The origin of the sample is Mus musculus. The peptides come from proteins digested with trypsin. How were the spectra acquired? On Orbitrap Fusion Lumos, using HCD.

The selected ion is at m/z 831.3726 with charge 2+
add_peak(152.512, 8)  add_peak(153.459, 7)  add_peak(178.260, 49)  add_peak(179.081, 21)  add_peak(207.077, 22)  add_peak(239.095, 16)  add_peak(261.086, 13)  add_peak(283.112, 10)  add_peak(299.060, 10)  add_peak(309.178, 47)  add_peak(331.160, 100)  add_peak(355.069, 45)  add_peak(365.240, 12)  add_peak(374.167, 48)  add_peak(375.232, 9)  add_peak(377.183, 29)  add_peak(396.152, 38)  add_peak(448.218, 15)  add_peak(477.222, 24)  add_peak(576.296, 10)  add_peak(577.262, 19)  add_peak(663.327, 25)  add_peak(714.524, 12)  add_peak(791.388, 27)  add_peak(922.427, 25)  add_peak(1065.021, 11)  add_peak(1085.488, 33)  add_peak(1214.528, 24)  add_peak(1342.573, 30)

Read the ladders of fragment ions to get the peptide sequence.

Precursor record: m/z 831.3726 | charge 2+ | neutral mass 1660.731 Da.

From a start of water plus a proton (19.018), the y ions read from the C-terminal end:
y 477.222: +458.204 = an open gap
y 576.296: +99.074 = V
y 663.327: +87.031 = S
y 791.388: +128.061 = Q
y 922.427: +131.039 = M
y 1085.488: +163.061 = Y
y 1214.528: +129.040 = E
y 1342.573: +128.045 = a mass that would fit Q, or A + G
MH+ - last y ion: 319.16 = a mass that would fit R + Y

Reading from the N-terminal end, the b series starts at a proton (1.007):
b1 207.077: +206.070 = Y with the terminal +43.01
b3 377.183: +170.106 = a mass that would fit A + V, or G + L/I
b4 448.218: +71.035 = A
b5 577.262: +129.044 = E

Joining the ladders at b 207.077 and y 1342.573: 113.10 = L/I
Joining the ladders at b 377.183 and y 1342.573: 57.01 = G

That gives (+43.01)-YLGAEYMQSV[gap 458.204]; these steps do not settle the rest. Each L may be isoleucine.

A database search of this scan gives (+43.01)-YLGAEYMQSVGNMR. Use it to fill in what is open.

458.204 Da is GNMR, whose residues add up to 458.206.
Peptide mass: 1660.734 Da (calculated).

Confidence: 90%
Peak identities: 179.081 [a1] | 207.077 [b1] | 377.183 [b3] | 448.218 [b4] | 477.222 [y4] | 576.296 [y5] | 577.262 [b5] | 663.327 [y6] | 791.388 [y7] | 922.427 [y8] | 1085.488 [y9] | 1214.528 [y10] | 1342.573 [y12]